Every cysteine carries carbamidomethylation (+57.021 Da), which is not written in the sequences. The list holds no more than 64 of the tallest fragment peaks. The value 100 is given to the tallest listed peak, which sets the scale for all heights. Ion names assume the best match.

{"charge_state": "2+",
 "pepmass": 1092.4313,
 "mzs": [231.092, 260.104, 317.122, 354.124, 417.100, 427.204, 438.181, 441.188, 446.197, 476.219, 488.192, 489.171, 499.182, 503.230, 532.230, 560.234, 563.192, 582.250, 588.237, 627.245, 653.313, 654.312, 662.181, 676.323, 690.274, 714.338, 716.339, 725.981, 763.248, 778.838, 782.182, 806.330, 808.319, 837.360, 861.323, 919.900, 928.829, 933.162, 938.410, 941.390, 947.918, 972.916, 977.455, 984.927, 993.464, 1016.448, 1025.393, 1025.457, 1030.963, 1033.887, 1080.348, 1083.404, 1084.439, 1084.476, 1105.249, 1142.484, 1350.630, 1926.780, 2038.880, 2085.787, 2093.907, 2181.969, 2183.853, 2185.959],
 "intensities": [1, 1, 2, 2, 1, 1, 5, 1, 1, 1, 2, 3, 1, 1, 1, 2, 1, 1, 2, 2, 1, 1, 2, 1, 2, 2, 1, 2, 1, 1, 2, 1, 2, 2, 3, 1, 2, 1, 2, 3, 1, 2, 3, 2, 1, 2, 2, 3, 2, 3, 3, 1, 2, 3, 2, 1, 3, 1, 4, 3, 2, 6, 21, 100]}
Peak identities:
- y3 +CMK, 438.18
- y7, 941.39
- y9 +SN, 1142.48
- b2 +VC, 260.10
- b3 +G, 317.12
- y17-H2O²⁺, 1033.89
- b8-H2O, 861.32
- p-H2O²⁺, 1083.40
Suggested sequence: VCGTDMNTYSNECTLCMK
Estimated probability: 65%

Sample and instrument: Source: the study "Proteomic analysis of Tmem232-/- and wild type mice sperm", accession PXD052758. Sample species: Mus musculus. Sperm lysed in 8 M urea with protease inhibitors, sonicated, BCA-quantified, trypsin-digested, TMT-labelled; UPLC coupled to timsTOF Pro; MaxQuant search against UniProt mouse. Experimental condition: material: sperm from caudal epididymis; time: 8 weeks old; multiplexed genotypes: Tmem232 knockout and wild type. Protease used: trypsin. Spectrometer: timsTOF Pro. Peaks come from MaxQuant's processed lists, in which most multiply charged fragments are given as 1+.